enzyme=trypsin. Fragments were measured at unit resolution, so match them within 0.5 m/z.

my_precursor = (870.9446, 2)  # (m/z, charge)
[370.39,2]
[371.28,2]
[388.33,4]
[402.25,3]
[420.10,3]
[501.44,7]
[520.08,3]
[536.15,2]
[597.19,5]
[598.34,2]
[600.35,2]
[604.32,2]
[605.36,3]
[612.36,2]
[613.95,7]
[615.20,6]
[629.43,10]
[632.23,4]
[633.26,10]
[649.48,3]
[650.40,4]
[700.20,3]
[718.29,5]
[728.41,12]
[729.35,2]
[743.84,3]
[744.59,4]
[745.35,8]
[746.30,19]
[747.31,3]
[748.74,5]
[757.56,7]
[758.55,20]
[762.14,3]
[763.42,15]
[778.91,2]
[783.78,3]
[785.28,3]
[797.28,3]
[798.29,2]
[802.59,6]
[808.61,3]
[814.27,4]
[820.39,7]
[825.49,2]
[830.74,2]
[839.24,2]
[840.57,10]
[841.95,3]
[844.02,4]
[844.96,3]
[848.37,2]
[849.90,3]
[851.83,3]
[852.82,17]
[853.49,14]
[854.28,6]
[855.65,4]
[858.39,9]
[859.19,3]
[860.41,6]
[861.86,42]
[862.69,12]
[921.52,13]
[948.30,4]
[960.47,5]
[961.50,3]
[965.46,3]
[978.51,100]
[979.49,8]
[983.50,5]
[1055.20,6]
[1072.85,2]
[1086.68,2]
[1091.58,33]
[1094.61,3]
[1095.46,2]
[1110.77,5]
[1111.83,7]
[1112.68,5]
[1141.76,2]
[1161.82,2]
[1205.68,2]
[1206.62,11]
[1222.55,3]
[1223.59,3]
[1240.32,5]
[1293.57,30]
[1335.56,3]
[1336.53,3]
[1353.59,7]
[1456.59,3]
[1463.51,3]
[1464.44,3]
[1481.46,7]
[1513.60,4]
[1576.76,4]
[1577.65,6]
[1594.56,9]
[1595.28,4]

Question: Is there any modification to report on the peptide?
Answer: No reportable modification.

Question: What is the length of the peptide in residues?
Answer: Number of residues: 15.

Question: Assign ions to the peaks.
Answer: 388.33 (y3 +QIK); 501.44 (y4 +L); 629.43 (y5 +Q); 758.55 (y6 +E); 921.52 (y7 +Y); 978.51 (y8 +G); 1091.58 (y9 +I); 1206.62 (y10 +D); 1293.57 (y11 +S); 650.40 (b6); 763.42 (b7 +I); 820.39 (b8 +G); 983.50 (b9 +Y); 1353.59 (b12 +EQL); 371.28 (y3-17); 612.36 (y5-17); 960.47 (y8-18); 632.23 (b6-18); 633.26 (b6-17); 745.35 (b7-18); 746.30 (b7-17); 965.46 (b9-18); 1222.55 (b11-18); 1335.56 (b12-18); 1336.53 (b12-17); 1576.76 (b14-18); 1577.65 (b14-17); 861.86 (precursor-18^2); 747.31 (b7-17+i); 979.49 (y8+i)

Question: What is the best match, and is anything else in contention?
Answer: LNGYSDIGYEQLQIK - very high, 99%

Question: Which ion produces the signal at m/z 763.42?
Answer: At m/z 763.42 the ion is b7, which denotes the first 7 residues (LNGYSDI), charge 1+.

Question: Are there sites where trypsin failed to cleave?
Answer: Zero.

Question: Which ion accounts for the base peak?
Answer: The peak at m/z 978.51 is the ion y8, which here means the last 8 residues (GYEQLQIK), charge 1+.

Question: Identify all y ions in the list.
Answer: y3, y4, y5, y6, y7, y8, y9, y10 and y11.